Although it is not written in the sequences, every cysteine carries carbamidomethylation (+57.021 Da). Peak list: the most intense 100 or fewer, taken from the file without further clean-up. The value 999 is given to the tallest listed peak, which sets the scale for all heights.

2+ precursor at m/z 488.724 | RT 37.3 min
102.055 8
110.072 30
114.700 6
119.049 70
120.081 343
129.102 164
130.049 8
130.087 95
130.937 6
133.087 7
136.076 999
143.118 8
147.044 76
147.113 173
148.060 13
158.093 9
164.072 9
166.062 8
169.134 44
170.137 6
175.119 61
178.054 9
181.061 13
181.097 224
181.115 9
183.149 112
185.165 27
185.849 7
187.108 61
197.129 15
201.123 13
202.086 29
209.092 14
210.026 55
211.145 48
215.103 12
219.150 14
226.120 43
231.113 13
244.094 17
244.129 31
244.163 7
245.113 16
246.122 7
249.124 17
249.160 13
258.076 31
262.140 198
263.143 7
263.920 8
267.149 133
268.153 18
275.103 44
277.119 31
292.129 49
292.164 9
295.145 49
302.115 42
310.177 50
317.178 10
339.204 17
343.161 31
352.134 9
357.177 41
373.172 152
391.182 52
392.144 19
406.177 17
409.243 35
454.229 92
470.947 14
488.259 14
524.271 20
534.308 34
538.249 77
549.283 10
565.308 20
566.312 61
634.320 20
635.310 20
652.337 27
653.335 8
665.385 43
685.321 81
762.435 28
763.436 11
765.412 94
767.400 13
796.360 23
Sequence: YQFFEDK
Estimated confidence: near certain, 99%
Mods: none
Share of listed intensity explained: 59%
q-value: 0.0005
Taxon: Mus musculus
Fragment assignments: 102.055 -> imm. E; 120.081 -> imm. F; 129.102 -> y1-H2O; 130.087 -> y1-NH3; 136.076 -> imm. Y; 147.113 -> y1; 244.129 -> y2-H2O; 245.113 -> y2-NH3; 249.124 -> int(FE-CO); 262.140 -> y2; 263.143 -> y2 M+1; 267.149 -> int(FF-CO); 268.153 -> int(FF-CO) M+1; 275.103 -> b2-NH3; 277.119 -> int(FE); 292.129 -> b2; 295.145 -> int(FF); 343.161 -> y5 2+; 373.172 -> y3-H2O; 391.182 -> y3; 392.144 -> int(FED); 538.249 -> y4; 685.321 -> y5

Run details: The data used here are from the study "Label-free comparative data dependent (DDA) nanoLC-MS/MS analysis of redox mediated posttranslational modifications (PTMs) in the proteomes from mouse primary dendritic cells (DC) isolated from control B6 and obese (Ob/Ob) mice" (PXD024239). This sample is of Mus musculus origin. Digestion enzyme: trypsin. These spectra were measured on Q Exactive HF.